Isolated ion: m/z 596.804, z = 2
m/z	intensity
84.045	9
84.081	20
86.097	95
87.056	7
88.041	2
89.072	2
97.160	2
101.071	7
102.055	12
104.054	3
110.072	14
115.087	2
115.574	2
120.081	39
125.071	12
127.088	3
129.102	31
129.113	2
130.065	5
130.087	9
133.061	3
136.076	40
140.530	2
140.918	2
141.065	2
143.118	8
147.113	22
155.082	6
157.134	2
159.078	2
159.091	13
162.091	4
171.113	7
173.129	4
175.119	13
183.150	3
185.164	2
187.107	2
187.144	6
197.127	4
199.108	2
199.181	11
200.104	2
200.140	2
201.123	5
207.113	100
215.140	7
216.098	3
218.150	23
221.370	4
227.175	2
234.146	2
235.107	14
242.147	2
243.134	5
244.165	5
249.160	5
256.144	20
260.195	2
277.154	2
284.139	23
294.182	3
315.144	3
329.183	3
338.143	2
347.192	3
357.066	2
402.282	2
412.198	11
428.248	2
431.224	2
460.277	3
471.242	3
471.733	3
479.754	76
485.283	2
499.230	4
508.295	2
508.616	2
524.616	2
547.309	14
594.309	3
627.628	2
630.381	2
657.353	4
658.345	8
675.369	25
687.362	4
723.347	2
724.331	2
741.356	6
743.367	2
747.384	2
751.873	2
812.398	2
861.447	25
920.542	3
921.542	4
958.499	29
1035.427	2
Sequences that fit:
1) SFPWQSLEAK (99%)
PTMs: none | Elemental formula: C56H81N13O16 | Bonds covered: 8 of 9 | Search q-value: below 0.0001
Peak annotations:
a2: 207.113
imm. L/I: 86.097
y8^2: 479.754
imm. F: 120.081
y1-18: 129.102
y8: 958.499
y7: 861.447
y6: 675.369
y2: 218.150
PW internal: 284.139
y1: 147.113
PW-28 internal: 256.144
imm. K-17: 84.081
b2: 235.107
y5: 547.309
imm. W: 159.091
imm. E: 102.055
PWQ internal: 412.198
y1-17: 130.087
imm. E-18: 84.045
y6-17: 658.345
LE-28 internal: 215.140
imm. Q: 101.071
PWQSLE internal: 741.356
y2-17: 201.123
LE internal: 243.134
PWQS internal: 499.230
y6-18: 657.353
y4: 460.277
WQ internal: 315.144
QS internal: 216.098
y3-18: 329.183
y3: 347.192
y8-17^2: 471.242
y2-18: 200.140
y7^2: 431.224

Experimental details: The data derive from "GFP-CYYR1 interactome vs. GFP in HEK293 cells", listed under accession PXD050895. Species of origin: Homo sapiens. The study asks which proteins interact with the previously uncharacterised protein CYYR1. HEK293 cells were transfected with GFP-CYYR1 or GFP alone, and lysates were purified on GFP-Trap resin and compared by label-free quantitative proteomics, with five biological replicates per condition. Enzyme used for proteolysis: trypsin. Instrument = Q Exactive HF-X; fragmentation = HCD.